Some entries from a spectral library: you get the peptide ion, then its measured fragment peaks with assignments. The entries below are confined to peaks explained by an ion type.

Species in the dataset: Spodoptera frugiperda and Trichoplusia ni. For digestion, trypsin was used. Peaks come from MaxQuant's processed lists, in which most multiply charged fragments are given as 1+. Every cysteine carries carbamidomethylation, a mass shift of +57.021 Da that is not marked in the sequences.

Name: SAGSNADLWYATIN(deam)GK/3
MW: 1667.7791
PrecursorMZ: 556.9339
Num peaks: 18
129.1022 12 y1-18
130.0858 4 y1-17
131.0817 25 a2
136.0759 73 immonium Y
147.1130 12 y1
159.0776 13 b2
159.0916 100 immonium W
204.1343 23 y2
319.1608 79 y3
432.2458 21 y4
471.1890 9 b6-17
533.2936 38 y5
586.3171 33 y6-18
603.2349 20 b7
604.3330 67 y6
716.3281 7 b8
767.3997 60 y7
953.4658 19 y8
Reliability: 99%

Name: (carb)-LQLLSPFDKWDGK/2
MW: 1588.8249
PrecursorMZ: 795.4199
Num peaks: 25
129.1020 14 a1
157.0972 6 b1
204.1342 15 y2
242.1503 28 int QL
257.1601 4 a2
285.1560 98 b2
319.1591 3 y3
355.2350 10 int QLL
381.2142 5 b3-17
398.2405 53 b3
447.1910 3 int SPFD
488.2495 16 int PFDK
505.2380 6 y4
511.3237 6 b4
633.3362 15 y5
708.8667 6 y12-17^2
731.3421 4 y6-17
748.3593 4 y6
789.3564 14 int PFDKWD
992.4822 93 y8
1061.5065 10 y9-18
1079.5160 100 y9
1174.5962 4 y10-18
1192.6097 27 y10
1589.8246 30 precursor
Reliability: 90%

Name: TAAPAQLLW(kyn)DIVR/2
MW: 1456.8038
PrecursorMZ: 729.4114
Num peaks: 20
141.1022 8 int AP-28
145.0975 15 a2
169.0974 17 int AP
173.0922 46 b2
175.1187 6 y1
200.1036 4 int AQ
227.1762 7 int LL
244.1276 5 b3
297.1560 25 int PAQ
387.2730 8 y3
502.2979 7 y4
607.8438 26 y10^2
643.3650 5 y11^2
692.3717 21 y5
749.4233 6 b8-17
805.4567 56 y6
918.5423 50 y7
1046.6047 54 y8
1117.6364 47 y9
1214.6926 100 y10
Reliability: 90%

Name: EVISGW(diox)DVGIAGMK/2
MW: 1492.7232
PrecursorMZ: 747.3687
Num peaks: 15
129.1030 4 y1-18
147.1123 5 y1
201.1237 52 a2
211.1083 11 b2-18
229.1187 37 b2
335.1760 7 y3
406.2120 30 y4
576.3201 36 y6
675.3854 13 y7
790.4117 12 y8
957.4321 7 b9-18
1008.4763 10 y9
1065.4956 26 y10
1152.5356 100 y11
1265.6255 18 y12
Reliability: 90%